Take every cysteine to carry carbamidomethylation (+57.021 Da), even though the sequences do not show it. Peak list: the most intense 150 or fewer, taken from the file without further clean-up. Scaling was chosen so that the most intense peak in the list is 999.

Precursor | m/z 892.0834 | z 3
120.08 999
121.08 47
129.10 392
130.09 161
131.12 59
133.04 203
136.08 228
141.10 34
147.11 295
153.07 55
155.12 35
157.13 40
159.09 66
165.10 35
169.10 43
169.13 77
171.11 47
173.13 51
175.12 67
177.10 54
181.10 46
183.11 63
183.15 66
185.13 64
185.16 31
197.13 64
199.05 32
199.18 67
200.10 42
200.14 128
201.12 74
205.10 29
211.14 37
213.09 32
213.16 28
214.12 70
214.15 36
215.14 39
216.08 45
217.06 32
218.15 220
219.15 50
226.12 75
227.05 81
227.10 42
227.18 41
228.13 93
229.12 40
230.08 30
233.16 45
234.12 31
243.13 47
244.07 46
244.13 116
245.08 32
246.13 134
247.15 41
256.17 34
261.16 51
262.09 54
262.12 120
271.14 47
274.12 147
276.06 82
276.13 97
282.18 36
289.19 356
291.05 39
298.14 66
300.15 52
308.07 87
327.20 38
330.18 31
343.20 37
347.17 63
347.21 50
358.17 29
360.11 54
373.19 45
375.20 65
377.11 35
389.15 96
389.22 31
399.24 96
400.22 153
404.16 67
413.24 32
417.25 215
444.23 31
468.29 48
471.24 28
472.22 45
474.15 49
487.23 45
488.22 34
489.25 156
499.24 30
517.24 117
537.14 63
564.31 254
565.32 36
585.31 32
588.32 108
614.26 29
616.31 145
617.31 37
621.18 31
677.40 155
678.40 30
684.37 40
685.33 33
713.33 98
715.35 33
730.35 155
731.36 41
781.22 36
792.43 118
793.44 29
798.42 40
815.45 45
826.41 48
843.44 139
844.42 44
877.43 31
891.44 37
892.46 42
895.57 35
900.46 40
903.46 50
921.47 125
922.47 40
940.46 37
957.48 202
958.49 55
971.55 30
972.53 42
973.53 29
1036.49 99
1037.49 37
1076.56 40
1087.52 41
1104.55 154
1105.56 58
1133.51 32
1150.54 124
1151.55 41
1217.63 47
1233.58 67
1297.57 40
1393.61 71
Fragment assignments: y_1 +K at 147.11, y_2 +A at 218.15, y_3 +A at 289.19, y_4 +Q at 417.25, y_5 +F at 564.31, y_6 +L at 677.40, y_7 +D at 792.43, y_8 +E at 921.47, y_9 +D at 1036.49, y_10 +N at 1150.54, y_11 +M[+15.9949] at 1297.57, b_2 +KD at 244.13, b_3 +C at 404.16, b_4 +I at 517.24, b_5 +V at 616.31, b_6 +N at 730.35, b_7 +I at 843.44, b_8 +G at 900.46, b_9 +G at 957.48, b_10 +F at 1104.55, b_11 +L at 1217.63, y_1-H2O at 129.10, y_1-NH3 at 130.09, y_2-H2O at 200.14, y_2-NH3 at 201.12, y_4-H2O at 399.24, y_4-NH3 at 400.22, y_8-H2O at 903.46, y_10-NH3 at 1133.51, y_11-CH4SO at 1233.58, y_12-CH4SO at 1393.61, b_2-H2O at 226.12, b_2-NH3 at 227.10, b_4-H2O at 499.24, b_6-NH3 at 713.33, b_7-NH3 at 826.41, b_9-NH3 at 940.46, b_10-NH3 at 1087.52, a_4 at 489.25, a_5 at 588.32, a_10 at 1076.56, int. IG at 171.11, int. GF-CO at 177.10, int. IV-CO at 185.16, int. QA at 200.10, int. GF at 205.10, int. IV at 213.16, int. VN at 214.12, int. NI at 228.13, int. DL at 229.12, int. ND at 230.08, int. FL-CO at 233.16, int. DE at 245.08, int. CI-CO at 246.13, int. FL at 261.16, int. M[+15.9949]N at 262.09, int. GGF at 262.12, int. QAA at 271.14, int. CI at 274.12, int. DC at 276.06, int. FQ at 276.13, int. CM[+15.9949] at 308.07, int. IVN at 327.20, int. FQA at 347.17, int. DED at 360.11, int. CIV at 373.19, int. IGGF at 375.20, int. M[+15.9949]ND at 377.11, int. DCI at 389.15, int. LFQ at 389.22, int. NDED at 474.15, int. DCIV at 488.22, int. CM[+15.9949]ND at 537.14, imm F at 120.08, imm C(cam) at 133.04, imm F iso1 at 121.08, y_5 iso1 at 565.32, b_5 iso1 at 617.31, y_6 iso1 at 678.40, b_6 iso1 at 731.36, y_8 iso1 at 922.47, b_9 iso1 at 958.49, y_9 iso1 at 1037.49, b_10 iso1 at 1105.56, y_10 iso1 at 1151.55
Assignment: KDCIVNIGGFLCM[+15.9949]NDEDLFQAAK 0.99
Theoretical neutral mass: 2673.2237 Da | Precursor mass error: +1.7 ppm | Bond coverage: 21 of 22 | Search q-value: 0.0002 | Precursor neutral mass: 2673.228 Da

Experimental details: Sample species: Treponema denticola ATCC 35405. Sample conditions: strain: ATCC 35405. The enzyme used for digestion was trypsin. Spectra from Q Exactive.